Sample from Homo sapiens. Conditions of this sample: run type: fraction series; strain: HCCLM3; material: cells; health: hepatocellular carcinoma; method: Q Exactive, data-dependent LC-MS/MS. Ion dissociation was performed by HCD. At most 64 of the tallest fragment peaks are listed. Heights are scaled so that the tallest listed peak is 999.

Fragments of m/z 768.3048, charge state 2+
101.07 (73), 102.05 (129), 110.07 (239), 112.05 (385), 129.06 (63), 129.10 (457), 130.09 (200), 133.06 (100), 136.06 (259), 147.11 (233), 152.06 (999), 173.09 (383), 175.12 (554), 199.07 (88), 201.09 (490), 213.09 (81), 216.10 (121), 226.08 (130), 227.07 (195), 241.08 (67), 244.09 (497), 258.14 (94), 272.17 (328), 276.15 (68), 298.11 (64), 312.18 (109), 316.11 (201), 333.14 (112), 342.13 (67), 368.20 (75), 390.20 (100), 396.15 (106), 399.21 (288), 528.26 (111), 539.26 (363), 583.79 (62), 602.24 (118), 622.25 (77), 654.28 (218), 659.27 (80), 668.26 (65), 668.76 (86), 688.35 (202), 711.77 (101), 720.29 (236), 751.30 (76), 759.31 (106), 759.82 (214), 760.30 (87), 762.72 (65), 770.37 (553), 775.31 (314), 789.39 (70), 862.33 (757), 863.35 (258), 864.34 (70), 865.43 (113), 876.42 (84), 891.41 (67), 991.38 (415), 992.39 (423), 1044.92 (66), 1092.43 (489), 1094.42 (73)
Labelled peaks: 101.07 [imm Q]; 102.05 [imm E]; 110.07 [imm H]; 173.09 [a(2)]; 175.12 [y(1)]; 201.09 [b(2)]; 312.18 [y(2)]; 316.11 [b(3)]; 399.21 [y(3)]; 528.26 [y(4)]; 602.24 [y(10)-NH3^2+]; 668.26 [y(11)^2+]; 775.31 [y(6)]; 1092.43 [y(9)]
Peptide candidates:
* AEDQTESSC(+57.02)ESHR (99%)
Theoretical neutral mass: 1534.5954 Da; Precursor error: -0.2 ppm; Matched intensity: 27%; From protein: Multiple myeloma tumor-associated protein 2 (MMTAG2, Q9BU76); Protein positions: 171-183; Organism: Homo sapiens; Precursor neutral mass: 1534.595 Da; Stretches of unproven order: A1-E2, T5-S7, S8-C9